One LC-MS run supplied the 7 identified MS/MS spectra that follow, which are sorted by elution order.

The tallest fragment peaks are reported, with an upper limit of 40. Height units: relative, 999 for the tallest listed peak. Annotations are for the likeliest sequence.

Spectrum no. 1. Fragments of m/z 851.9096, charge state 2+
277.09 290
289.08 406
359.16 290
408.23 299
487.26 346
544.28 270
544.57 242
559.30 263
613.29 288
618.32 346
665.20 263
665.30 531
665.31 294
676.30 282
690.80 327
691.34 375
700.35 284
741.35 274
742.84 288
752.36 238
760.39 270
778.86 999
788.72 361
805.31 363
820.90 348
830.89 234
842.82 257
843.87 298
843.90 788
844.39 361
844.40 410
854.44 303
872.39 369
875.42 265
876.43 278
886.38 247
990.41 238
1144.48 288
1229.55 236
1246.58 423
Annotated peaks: 778.86 (b13^2+) | 1246.58 (y10) | 691.34 (b6) | 618.32 (y5) | 544.28 (b5) | 875.42 (y7) | 752.36 (y12^2+) | 1229.55 (y10-17)
Candidate sequences:
1) KAEQSFHWANEVEK: very high, 98%
Mods: none | Elemental formula: C76H111N21O24 | Matched intensity: 23% | Stretches of unproven order: K1-A2, E3-Q4, W8-A9, N10-E13

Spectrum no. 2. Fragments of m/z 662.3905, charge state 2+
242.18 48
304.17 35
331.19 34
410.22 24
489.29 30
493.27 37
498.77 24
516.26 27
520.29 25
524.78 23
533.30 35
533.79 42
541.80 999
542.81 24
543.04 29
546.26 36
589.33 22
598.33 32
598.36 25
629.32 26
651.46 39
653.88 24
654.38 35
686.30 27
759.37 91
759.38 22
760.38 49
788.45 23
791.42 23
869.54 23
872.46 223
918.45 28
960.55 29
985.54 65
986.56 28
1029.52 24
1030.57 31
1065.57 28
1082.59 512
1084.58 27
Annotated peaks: 541.80 (y9^2+) | 1082.59 (y9) | 872.46 (y7) | 985.54 (y8) | 493.27 (y8^2+) | 1065.57 (y9-17) | 653.88 (precursor-17^2+) | 759.38 (y6)
Candidate sequences:
1) KIPLLNNNIER: very high, 99%
Mods: none | Elemental formula: C58H102N18O17 | Matched intensity: 65% | Stretches of unproven order: K1-I2, N6-R11

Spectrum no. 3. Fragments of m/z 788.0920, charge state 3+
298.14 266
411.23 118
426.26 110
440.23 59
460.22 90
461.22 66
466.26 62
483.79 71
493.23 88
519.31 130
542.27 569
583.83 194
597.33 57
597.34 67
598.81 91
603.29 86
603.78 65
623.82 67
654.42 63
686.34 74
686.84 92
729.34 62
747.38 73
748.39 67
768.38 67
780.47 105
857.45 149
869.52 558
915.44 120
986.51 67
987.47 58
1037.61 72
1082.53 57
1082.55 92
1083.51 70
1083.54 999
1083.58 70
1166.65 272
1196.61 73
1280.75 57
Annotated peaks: 1083.54 (y9) | 542.27 (y9^2+) | 869.52 (b9) | 1166.65 (b12) | 298.14 (internal-PAE) | 583.83 (b12^2+) | 519.31 (b11^2+) | 915.44 (y7) | 411.23 (internal-PAEI) | 426.26 (b9-18^2+) | 780.47 (b8-18) | 598.81 (y10^2+) | 747.38 (y13^2+) | 1196.61 (y10) | 1037.61 (b11) | 483.79 (b10^2+) | 768.38 (y6) | 654.42 (b6) | 440.23 (y3)
Candidate sequences:
1) RIIVATGSAPAEIPAFNVDHQR: high, 90%
Mods: none | Elemental formula: C104H168N32O31 | Matched intensity: 72% | Stretches of unproven order: R1-T6, G7-A9, P14-A15, N17-D19, H20-R22

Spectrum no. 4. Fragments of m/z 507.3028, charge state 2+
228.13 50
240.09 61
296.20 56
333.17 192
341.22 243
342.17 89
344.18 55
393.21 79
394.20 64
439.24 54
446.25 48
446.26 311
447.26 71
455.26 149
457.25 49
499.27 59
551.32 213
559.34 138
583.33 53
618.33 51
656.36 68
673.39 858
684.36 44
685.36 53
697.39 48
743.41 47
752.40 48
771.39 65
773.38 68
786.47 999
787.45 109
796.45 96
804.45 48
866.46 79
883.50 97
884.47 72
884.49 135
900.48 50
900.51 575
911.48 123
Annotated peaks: 786.47 (y7) | 673.39 (y6) | 900.51 (y8) | 446.26 (y4) | 341.22 (b3) | 551.32 (b5-17) | 333.17 (y3) | 455.26 (b4) | 559.34 (y5) | 883.50 (y8-17) | 656.36 (y6-17) | 228.13 (b2)
Candidate sequences:
1) LNINILEGK: very high, 99%
Mods: none | Elemental formula: C45H80N12O14 | Matched intensity: 68% | Stretches of unproven order: E7-K9

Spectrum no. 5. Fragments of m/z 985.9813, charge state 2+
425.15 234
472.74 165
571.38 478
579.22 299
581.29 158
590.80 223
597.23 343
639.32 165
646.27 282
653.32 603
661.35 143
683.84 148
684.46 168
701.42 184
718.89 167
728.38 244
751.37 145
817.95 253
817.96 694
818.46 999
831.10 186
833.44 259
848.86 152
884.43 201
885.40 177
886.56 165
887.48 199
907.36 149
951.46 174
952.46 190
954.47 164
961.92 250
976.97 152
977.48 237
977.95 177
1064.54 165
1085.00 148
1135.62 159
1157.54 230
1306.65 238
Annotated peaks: 571.38 (y5) | 597.23 (b5) | 579.22 (b5-18) | 977.48 (precursor-17^2+) | 425.15 (b3) | 684.46 (y6) | 976.97 (precursor-18^2+)
Candidate sequences:
1) NYM[Oxidation]ATQTEMSNLPLTIK: high, 90%
Mods: oxidation on M3 | Elemental formula: C84H139N21O29S2 | Matched intensity: 19% | Stretches of unproven order: N1-M3, A4-T5, Q6-N11, P13-K17

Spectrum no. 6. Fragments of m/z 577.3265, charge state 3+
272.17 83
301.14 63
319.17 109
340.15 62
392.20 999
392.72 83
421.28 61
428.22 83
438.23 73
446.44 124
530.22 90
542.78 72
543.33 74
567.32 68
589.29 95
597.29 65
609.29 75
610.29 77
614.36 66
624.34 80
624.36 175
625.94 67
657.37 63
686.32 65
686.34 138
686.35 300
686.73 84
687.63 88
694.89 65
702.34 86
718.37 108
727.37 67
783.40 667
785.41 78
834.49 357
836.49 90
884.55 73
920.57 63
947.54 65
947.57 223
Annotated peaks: 392.20 (y7^2+) | 783.40 (y7) | 834.49 (b7) | 686.35 (y6) | 947.57 (b8) | 624.36 (b5) | 589.29 (y5) | 609.29 (internal-PPAEVD) | 421.28 (internal-PILP)
Candidate sequences:
1) YHPILPLIPPAEVDR: high, 90%
Mods: none | Elemental formula: C82H128N20O21 | Matched intensity: 54% | Stretches of unproven order: Y1-L5, P6-L7, A11-R15

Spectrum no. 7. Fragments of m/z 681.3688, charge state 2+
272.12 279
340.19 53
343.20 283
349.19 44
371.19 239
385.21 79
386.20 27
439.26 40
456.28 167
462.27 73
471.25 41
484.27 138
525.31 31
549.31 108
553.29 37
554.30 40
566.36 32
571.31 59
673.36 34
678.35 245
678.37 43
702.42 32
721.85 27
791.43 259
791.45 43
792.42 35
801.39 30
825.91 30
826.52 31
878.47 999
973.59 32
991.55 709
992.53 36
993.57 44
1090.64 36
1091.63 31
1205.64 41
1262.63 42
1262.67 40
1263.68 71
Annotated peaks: 878.47 (y8) | 991.55 (y9) | 343.20 (a4) | 272.12 (b3) | 791.43 (y7) | 678.35 (y6) | 371.19 (b4) | 456.28 (a5) | 484.27 (b5) | 549.31 (y5) | 385.21 (internal-GDVL) | 462.27 (y4) | 571.31 (b6) | 349.19 (y3) | 1205.64 (y11) | 1262.67 (y12) | 553.29 (b6-18)
Candidate sequences:
1) VGDVLSIESLMAK: very high, 99%
Mods: none | Elemental formula: C59H104N14O20S | Matched intensity: 81% | Stretches of unproven order: M11-K13

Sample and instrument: The analysed material came from Candidatus Lokiarchaeum ossiferum. Sample conditions: material: formaldehyde-crosslinked cell lysate; treatment: anti-Lokiactin antibody pull-down; extract: immunoprecipitation, on-bead digest. Enzymatic digestion was performed using trypsin. Instrument = timsTOF HT.